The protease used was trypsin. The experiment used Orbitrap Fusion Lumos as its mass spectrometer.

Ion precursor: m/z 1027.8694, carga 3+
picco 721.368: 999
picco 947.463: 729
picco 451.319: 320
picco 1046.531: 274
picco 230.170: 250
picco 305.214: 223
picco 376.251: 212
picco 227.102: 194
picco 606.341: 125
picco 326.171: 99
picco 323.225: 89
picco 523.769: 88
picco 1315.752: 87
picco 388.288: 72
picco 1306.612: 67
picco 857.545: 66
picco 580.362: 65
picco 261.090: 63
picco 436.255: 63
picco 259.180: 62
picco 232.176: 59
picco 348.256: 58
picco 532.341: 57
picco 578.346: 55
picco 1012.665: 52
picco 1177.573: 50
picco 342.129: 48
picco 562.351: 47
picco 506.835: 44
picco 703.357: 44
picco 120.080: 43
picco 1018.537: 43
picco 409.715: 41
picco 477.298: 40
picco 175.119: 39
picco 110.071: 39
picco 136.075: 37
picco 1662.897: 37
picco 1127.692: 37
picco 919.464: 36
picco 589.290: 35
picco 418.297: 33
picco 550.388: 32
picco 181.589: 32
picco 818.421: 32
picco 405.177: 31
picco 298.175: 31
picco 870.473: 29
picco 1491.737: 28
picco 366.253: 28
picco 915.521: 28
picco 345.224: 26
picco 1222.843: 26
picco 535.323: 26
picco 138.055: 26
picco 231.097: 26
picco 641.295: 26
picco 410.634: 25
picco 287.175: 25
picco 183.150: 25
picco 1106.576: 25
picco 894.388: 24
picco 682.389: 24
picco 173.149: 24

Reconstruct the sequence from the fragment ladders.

Precursor m/z 1027.8694 at 3+ works out to 3080.586 Da neutral mass.

y ladder, starting at 19.018 for water plus a proton, read from the C-terminus:
y1 451.319: +432.301 = K(+304.21)
y2 580.362: +129.043 = E
y3 1012.665: +432.303 = K(+304.21)
y4 1127.692: +115.027 = D
y6 1315.752: +188.060 = perhaps G + M, or S + T (order unknown)
y? 1662.897: +347.145 = residues left unassigned
Final y -> MH+: 1418.70 = residues left unassigned

The b series goes from the N-terminus, and its starting value is a proton (1.007):
b1 376.251: +375.244 = A with the terminal +304.21
b2 477.298: +101.047 = T
b3 606.341: +129.043 = E
b4 721.368: +115.027 = D
b5 818.421: +97.053 = P
b6 947.463: +129.042 = E
b7 1046.531: +99.068 = V
b8 1177.573: +131.042 = M
b9 1306.612: +129.039 = E

Between the cleavages of b 1306.612 and y 1662.897, by the precursor mass: 113.09 = L/I

These singly charged ions give only part of the sequence: [TMTpro]-ATEDPEVMEL(347.145 Da)(188.060 Da)DK[TMTpro]EK[TMTpro]. I and L are not distinguished.

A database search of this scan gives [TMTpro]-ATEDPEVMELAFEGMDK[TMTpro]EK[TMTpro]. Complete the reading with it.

AFE weighs 347.148, for the gap of 347.145.
GM weighs 188.062, for the gap of 188.060.
Calculated mass 3080.587 Da; observed 3080.586 Da.

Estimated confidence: very strong, 99%
Peaks accounted for: 721.368 b4 | 947.463 b6 | 451.319 y1 | 1046.531 b7 | 305.214 intact tag | 376.251 b1 | 227.102 int(PE) | 606.341 b3 | 326.171 int(PEV) | 1315.752 y6 | 1306.612 b9 | 580.362 y2 | 261.090 int(ME) | 348.256 a1 | 578.346 a3 | 1012.665 y3 | 1177.573 b8 | 342.129 int(EDP) | 562.351 y2-H2O | 506.835 y3(2+) | 703.357 b4-H2O | 120.080 F immonium | 1018.537 y12(2+) | 477.298 b2 | 1662.897 y9 | 1127.692 y4 | 919.464 a6 | 818.421 b5 | 405.177 int(AFEG) | 231.097 int(TE)